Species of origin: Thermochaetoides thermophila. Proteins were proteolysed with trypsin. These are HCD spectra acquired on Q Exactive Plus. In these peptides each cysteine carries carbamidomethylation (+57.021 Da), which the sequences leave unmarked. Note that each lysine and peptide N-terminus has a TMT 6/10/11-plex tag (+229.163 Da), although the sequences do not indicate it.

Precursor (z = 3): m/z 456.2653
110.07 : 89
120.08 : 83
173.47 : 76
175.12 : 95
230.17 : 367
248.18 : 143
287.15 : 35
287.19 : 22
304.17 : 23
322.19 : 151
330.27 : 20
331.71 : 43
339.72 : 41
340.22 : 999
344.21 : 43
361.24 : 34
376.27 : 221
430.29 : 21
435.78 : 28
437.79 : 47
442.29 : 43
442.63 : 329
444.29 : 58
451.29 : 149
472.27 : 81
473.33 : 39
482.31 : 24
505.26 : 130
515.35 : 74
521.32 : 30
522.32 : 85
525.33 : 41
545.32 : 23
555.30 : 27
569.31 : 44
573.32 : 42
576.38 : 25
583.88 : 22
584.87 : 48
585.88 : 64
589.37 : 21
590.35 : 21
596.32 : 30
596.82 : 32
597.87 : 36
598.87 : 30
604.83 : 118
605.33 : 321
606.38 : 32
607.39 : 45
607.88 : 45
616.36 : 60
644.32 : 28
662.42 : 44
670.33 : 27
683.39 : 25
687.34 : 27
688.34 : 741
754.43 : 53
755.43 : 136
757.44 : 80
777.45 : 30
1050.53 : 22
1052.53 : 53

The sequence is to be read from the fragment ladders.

The neutral mass is 1365.774 Da for the 3+ precursor at m/z 456.2653.

Beginning at a proton (1.007), read the b ions from the N-terminus:
b1 287.19: +286.18 = G with the terminal +229.16
b2 344.21: +57.02 = G
b3 472.27: +128.06 = Q
b4 573.32: +101.05 = T
b5 688.34: +115.02 = D
MH+ - H2O - last b ion: 660.43 = a stretch that the mass alone does not identify

Partial sequence: GGQTD[660.43 Da].

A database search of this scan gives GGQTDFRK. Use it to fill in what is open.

660.43 = FRK(+229.16) (calculated 660.427)
Total: 1365.777 Da calculated, 1365.774 Da from the precursor.

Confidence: very high
Labelled peaks:
y1	376.27
y3^2	340.22
b1	287.19
b2	344.21
b3	472.27
b4	573.32
b5	688.34
y2-NH3	515.35
y3-NH3	662.42
y3-NH3^2	331.71
y4-NH3	777.45
b4-H2O	555.30
b5-H2O	670.33
a4	545.32
int. FR	304.17
F immonium	120.08
intact tag	230.17